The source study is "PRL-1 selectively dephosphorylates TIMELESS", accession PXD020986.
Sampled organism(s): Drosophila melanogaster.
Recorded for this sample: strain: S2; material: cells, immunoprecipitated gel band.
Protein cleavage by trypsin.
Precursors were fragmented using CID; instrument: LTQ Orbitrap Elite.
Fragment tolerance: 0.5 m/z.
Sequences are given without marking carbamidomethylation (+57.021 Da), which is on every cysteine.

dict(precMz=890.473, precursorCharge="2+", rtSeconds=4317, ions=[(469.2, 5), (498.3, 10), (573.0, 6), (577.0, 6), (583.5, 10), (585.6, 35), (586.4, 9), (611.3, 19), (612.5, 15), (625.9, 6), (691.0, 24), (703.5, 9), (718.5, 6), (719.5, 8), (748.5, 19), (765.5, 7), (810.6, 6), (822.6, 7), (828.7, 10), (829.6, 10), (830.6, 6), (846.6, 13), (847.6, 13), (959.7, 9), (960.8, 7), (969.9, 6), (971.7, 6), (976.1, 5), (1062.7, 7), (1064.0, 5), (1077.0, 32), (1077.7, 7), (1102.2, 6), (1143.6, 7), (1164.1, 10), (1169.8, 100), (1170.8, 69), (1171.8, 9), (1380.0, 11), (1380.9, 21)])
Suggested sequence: GDIDPLPIIQQVEAGSK 0.90
Modified residues: none; Theoretical neutral mass: 1778.9414 Da; Cleavages seen: 6 of 16; Order not fixed by the main ion series: G1-D4, P7-I8, Q11-K17
Labelled peaks: 498.3: b5, 583.5: a6, 585.6: y11++, 611.3: b6, 718.5: y7, 846.6: y8, 959.7: y9, 1062.7: b10, 1169.8: y11, 1170.8: y11 iso1, 1380.0: y13